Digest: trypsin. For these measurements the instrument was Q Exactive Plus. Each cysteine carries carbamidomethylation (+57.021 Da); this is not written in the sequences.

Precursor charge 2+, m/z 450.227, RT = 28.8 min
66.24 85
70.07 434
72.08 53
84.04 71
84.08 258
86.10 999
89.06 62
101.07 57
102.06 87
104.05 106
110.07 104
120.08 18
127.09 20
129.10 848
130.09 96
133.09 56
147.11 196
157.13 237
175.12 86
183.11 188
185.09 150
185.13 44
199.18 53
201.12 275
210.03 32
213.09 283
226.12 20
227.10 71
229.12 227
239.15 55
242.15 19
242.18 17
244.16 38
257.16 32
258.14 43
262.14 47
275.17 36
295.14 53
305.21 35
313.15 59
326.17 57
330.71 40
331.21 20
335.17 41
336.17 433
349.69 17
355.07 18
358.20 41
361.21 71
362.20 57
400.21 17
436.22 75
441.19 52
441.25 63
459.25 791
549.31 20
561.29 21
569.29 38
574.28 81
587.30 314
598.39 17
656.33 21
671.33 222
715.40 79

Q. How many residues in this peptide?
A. Number of residues: 8.

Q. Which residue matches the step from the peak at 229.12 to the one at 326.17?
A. Taking the difference yields 97.05, in agreement with proline (P), residue mass 97.05.

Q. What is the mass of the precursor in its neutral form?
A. Evaluating 2 × (m/z − 1.00728) gives 898.439 Da.

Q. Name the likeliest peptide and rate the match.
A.
- LDPDPSQK (99%)

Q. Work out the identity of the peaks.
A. 70.07 is immonium P, 84.04 is immonium Q-NH3, 84.08 is immonium K-NH3, 86.10 is immonium L/I, 101.07 is immonium Q, 129.10 is y1-H2O, 130.09 is y1-NH3, 147.11 is y1, 185.09 is internal PS, 201.12 is a2, 213.09 is internal DP, 229.12 is b2, 257.16 is y2-H2O, 258.14 is y2-NH3, 275.17 is y2, 295.14 is internal PSQ-H2O, 313.15 is internal PSQ, 326.17 is b3, 336.17 is y6++, 362.20 is y3, 441.19 is b4, 441.25 is y4-H2O, 459.25 is y4, 574.28 is y5, 671.33 is y6

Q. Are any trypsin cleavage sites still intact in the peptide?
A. Zero missed sites.